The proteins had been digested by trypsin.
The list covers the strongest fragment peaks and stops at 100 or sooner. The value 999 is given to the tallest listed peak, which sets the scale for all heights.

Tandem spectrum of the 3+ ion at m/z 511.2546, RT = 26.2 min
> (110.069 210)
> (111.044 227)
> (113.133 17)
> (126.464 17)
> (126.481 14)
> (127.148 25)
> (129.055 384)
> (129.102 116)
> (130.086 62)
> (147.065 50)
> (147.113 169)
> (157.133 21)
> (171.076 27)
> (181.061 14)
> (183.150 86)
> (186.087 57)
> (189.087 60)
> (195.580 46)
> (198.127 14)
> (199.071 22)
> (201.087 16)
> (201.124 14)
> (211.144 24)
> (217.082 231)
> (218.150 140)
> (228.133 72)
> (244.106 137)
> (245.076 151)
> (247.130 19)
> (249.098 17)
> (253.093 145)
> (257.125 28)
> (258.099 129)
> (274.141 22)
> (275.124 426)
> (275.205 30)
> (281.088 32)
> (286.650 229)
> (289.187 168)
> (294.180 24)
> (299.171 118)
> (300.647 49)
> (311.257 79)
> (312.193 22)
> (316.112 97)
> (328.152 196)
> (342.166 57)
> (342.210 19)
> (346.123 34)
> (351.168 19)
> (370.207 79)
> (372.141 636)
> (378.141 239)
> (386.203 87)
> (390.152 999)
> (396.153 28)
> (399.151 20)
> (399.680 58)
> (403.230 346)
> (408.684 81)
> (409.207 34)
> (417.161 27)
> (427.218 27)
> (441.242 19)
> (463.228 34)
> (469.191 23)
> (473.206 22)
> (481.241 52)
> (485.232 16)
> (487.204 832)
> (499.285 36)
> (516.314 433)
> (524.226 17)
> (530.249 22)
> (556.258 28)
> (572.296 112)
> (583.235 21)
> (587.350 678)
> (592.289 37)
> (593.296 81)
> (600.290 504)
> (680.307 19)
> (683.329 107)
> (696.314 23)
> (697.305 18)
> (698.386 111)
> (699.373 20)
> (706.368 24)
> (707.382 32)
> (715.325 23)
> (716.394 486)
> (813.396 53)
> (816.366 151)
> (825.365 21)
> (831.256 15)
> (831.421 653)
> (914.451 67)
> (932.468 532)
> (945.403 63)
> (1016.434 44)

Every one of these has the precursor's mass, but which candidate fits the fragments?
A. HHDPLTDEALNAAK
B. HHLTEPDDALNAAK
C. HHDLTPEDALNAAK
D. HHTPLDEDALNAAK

A
Matches among the b and y ions: 23 for A, 13 for B, 15 for C and 13 for D.

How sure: 0.99
Fragment assignments:
- b3, 390.152
- b4, 487.204
- y6, 587.350
- y8, 831.421
- b3-H2O, 372.141
- y9, 932.468
- b5, 600.290
- y7, 716.394
- y5, 516.314
- b2, 275.124
- y4, 403.230
- int TD, 217.082
- y1, 147.113
- y3, 289.187
- b7, 816.366
- int DE, 245.076
- int HD, 253.093
- y2, 218.150
- b4++, 244.106
- int ALN, 299.171
- y1-H2O, 129.102
- a5, 572.296
- y7-H2O, 698.386
- b6-H2O, 683.329
- int DEA, 316.112
- y4-NH3, 386.203
- int PL-CO, 183.150
- b7++, 408.684
- int ALNA, 370.207
- int LN, 228.133
- y9-H2O, 914.451
- b8, 945.403
- y1-NH3, 130.086
- int TD-CO, 189.087
- b7-H2O++, 399.680
- int NA, 186.087
- b6-H2O++, 342.166
- b5++, 300.647
- b3++, 195.580
- b9, 1016.434
- y5-NH3, 499.285
- int HDPL, 463.228
- int TDE, 346.123
- b10-H2O++, 556.258
- int NAA, 257.125
- int DPLT, 427.218
- int TDEA, 417.161
- y6++, 294.180
- int PL, 211.144
- b4-H2O, 469.191
- int TD-H2O, 199.071
- b8++, 473.206
- int PLT, 312.193
- y7-NH3, 699.373
- b6++, 351.168
- a2, 247.130
- int EA, 201.087
- y2-NH3, 201.124